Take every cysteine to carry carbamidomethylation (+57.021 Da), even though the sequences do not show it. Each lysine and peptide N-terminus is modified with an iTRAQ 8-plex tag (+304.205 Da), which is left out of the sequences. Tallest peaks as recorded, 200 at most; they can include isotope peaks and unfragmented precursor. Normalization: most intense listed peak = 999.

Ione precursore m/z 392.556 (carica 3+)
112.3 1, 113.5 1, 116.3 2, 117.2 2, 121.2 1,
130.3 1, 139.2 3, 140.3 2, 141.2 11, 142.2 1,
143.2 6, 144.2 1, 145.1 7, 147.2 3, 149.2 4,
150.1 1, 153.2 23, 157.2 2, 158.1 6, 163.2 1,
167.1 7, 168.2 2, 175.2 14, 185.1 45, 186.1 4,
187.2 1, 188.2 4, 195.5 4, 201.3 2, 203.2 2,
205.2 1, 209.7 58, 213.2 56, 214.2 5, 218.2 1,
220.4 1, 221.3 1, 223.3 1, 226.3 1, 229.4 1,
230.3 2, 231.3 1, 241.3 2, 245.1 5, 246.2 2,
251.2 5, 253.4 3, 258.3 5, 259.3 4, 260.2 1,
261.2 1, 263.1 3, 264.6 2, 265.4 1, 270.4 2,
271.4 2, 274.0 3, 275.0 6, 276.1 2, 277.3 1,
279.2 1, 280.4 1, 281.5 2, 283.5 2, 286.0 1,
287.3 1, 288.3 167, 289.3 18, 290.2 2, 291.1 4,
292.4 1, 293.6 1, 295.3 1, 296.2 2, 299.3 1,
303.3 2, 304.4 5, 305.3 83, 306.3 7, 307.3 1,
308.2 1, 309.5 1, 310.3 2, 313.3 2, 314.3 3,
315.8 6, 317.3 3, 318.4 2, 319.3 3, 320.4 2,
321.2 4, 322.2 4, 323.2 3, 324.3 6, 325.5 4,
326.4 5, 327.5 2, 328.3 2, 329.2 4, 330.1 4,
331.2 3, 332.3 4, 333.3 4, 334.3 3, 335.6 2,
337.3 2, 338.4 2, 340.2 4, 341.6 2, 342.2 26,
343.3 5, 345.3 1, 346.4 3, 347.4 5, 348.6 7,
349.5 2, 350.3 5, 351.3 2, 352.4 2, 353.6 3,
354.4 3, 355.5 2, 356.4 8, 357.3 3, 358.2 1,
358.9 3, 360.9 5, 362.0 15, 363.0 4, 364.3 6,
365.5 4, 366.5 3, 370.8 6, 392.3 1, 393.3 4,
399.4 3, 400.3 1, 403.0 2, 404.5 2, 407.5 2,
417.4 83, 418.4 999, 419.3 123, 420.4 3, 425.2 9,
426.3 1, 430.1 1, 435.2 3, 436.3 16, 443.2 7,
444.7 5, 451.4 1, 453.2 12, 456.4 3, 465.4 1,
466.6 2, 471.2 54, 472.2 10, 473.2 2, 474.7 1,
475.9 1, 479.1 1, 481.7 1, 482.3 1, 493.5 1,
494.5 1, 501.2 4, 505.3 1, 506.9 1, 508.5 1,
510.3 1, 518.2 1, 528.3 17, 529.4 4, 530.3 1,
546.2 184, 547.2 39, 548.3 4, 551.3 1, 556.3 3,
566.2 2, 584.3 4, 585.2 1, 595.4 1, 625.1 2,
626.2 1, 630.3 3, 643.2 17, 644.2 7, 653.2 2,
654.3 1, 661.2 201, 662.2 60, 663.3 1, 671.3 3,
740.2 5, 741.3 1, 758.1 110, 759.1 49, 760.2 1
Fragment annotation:
288.3 y2 +LR
417.4 y3 +E
546.2 y4 +E
661.2 y5 +D
758.1 y6 +P
418.4 b1 +I
419.3 b1 isotope
547.2 y4 isotope
662.2 y5 isotope
759.1 y6 isotope
Possible identities:
  IPDEELR (confidence 0.99)
Molecular formula: C44[13C]7H86N13[15N]O17 | Calculated monoisotopic mass: 1174.6501 Da | Matched intensity: 68% | Bonds covered: 5 of 6 | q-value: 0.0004 | Observed mass: 1174.646 Da

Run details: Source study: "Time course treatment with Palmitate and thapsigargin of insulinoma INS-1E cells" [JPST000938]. Biological source: Rattus rattus. Enzyme used for proteolysis: trypsin. Spectra were acquired by CID fragmentation; the instrument was LTQ Orbitrap Velos. The fragment scans are low resolution (about ±0.5 m/z).